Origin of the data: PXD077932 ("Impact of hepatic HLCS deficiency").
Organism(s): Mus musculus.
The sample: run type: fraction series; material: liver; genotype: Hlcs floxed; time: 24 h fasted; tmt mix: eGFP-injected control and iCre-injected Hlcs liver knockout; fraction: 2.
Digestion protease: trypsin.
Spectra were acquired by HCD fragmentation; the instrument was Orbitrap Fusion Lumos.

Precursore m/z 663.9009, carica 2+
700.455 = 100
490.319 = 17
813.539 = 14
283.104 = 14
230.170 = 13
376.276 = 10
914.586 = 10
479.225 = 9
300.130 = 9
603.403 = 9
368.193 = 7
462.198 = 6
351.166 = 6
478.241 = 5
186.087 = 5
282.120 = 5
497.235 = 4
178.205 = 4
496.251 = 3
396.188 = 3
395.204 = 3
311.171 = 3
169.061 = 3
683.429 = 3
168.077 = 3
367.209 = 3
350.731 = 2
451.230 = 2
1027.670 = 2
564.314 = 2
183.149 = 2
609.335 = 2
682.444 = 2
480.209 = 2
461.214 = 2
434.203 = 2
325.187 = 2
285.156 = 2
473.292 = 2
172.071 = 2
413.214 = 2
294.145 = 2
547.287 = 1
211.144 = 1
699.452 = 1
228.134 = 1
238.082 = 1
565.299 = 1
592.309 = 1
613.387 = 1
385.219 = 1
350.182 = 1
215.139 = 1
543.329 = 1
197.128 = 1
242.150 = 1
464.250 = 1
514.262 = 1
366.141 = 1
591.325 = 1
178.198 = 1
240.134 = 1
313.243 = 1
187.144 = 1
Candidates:
1. QGNLTLPLNK[TMT6plex] (confident)
Elemental formula: C56[13C]4H104N15[15N]O17; Calculated monoisotopic mass: 1325.7870 Da; Share of listed intensity explained: 77%; Taxon: Mus musculus; Observed mass: 1325.787 Da
What each peak is: b(2)-H2O = 168.077, b(2)-NH3 = 169.061, int(GN) = 172.071, int(LP-CO) = 183.149, b(2) = 186.087, int(LT-CO) = 187.144, int(LT-H2O) = 197.128, int(LP) = 211.144, int(LT) = 215.139, int(NL) = 228.134, cleaved tag = 230.170, b(3)-H2O = 282.120, b(3)-NH3 = 283.104, int(GNL) = 285.156, b(3) = 300.130, int(PLN) = 325.187, y(1) = 376.276, a(4) = 385.219, b(4)-H2O = 395.204, b(4)-NH3 = 396.188, b(4) = 413.214, y(2)-NH3 = 473.292, y(2) = 490.319, b(5)-H2O = 496.251, b(5)-NH3 = 497.235, b(5) = 514.262, y(3) = 603.403, b(6)-H2O = 609.335, y(4)-H2O = 682.444, y(4)-NH3 = 683.429, y(4) = 700.455, y(5) = 813.539, y(6) = 914.586, y(7) = 1027.670